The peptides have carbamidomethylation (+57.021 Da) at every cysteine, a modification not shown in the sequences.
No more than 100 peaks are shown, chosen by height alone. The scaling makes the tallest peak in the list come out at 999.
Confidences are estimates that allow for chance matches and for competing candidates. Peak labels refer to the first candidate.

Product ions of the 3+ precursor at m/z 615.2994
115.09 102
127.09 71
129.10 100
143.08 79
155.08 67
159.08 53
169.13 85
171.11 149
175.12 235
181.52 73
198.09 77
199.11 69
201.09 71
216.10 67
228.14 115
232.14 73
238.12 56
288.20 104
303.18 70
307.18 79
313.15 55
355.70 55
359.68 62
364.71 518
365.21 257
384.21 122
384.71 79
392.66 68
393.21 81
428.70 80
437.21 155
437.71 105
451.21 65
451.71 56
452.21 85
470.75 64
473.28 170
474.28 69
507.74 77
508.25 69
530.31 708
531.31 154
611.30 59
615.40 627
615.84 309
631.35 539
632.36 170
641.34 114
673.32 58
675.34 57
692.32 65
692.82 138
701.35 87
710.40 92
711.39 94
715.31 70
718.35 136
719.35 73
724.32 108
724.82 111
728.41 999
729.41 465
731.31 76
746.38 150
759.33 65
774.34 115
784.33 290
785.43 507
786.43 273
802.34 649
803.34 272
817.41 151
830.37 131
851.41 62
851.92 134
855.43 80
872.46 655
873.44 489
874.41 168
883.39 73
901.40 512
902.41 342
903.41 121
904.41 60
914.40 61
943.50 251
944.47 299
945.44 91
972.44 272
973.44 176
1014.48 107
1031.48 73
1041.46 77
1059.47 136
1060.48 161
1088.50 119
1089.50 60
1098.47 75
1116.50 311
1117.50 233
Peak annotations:
y1 175.12
y2 303.18
y4 473.28
y5 530.31
y6 631.35
y7 728.41
y7 2+ 364.71
y8 785.43
y8 2+ 393.21
y9 872.46
y10 943.50
y17 2+ 851.41
b2 143.08
b7 715.31
b8 802.34
b9 901.40
b9 2+ 451.21
b10 972.44
b11 1059.47
b12 1116.50
y6-H2O 2+ 307.18
y7-H2O 710.40
y7-H2O 2+ 355.70
y8-H2O 2+ 384.21
y9-NH3 855.43
b8-H2O 784.33
b8-H2O 2+ 392.66
b9-H2O 883.39
b11-H2O 1041.46
a2 115.09
a8 774.34
a11 1031.48
a12 1088.50
int. GP-CO 127.09
int. GP 155.08
int. AS 159.08
int. VA 171.11
int. ASG-H2O 198.09
int. PT 199.11
int. AE 201.09
int. ASG 216.10
int. GGL 228.14
int. ASGP 313.15
y7 2+ iso1 365.21
y8-H2O 2+ iso1 384.71
b9 2+ iso1 451.71
y4 iso1 474.28
y5 iso1 531.31
y6 iso1 632.36
y7 iso1 729.41
y8 iso1 786.43
b8 iso1 803.34
b9 iso1 902.41
b9 iso2 903.41
b9 iso3 904.41
b10 iso1 973.44
b11 iso1 1060.48
a12 iso1 1089.50
b12 iso1 1117.50
Assignment: AAEDRDGSVASGPTGGLQR
Match confidence: very strong, 99%
Theoretical neutral mass: 1842.8820 Da; Precursor mass error: -3.1 ppm; Bonds covered: 12 of 18; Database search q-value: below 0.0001; Source protein: PLU-1 family protein (TGME49_253750, S8F7G4); Protein positions: 6970-6988; Order taken from the database: E3-G7, G16-L17

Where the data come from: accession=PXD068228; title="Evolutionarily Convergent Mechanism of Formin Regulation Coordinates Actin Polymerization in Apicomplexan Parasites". The specimen is from Toxoplasma gondii ME49. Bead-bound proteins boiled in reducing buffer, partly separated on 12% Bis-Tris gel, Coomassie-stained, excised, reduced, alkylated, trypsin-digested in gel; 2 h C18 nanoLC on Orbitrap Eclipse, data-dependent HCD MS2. Sample details: strain: ME49; extract: in-gel tryptic digest. The protease used was trypsin. The mass spectrometer used for acquisition was Orbitrap Eclipse.